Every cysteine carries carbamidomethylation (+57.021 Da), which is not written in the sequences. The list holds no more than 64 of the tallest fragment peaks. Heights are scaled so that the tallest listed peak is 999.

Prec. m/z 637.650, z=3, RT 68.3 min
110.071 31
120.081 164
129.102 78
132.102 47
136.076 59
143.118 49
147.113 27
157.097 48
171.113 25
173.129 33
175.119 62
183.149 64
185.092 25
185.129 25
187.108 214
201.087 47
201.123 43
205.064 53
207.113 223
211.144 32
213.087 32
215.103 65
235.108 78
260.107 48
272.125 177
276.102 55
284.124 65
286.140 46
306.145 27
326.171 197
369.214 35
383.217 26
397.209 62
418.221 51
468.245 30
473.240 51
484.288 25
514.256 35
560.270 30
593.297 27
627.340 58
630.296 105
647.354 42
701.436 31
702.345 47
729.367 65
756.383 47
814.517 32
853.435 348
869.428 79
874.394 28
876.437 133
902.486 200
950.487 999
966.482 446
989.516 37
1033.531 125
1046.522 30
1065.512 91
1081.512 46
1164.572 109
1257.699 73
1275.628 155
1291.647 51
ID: SFAEALQMGTEVYHSLK, highly likely
Elemental formula: C85H131N21O27S; Share of listed intensity explained: 17%; Bond coverage: 7 of 16; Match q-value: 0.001; Residues whose order the peaks leave open: S1-F2, E4-Q7, G9-V12, H14-L16
Interpreted peaks:
207.113 → a2
120.081 → imm. F
1033.531 → y9
1164.572 → y10
235.108 → b2
129.102 → y1-H2O
136.076 → imm. Y
647.354 → y5
110.071 → imm. H
147.113 → y1
306.145 → b3
484.288 → y4

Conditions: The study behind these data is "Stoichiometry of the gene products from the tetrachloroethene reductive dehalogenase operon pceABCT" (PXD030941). Digestion protease: trypsin. Mass spectrometer used: Orbitrap Exploris 480.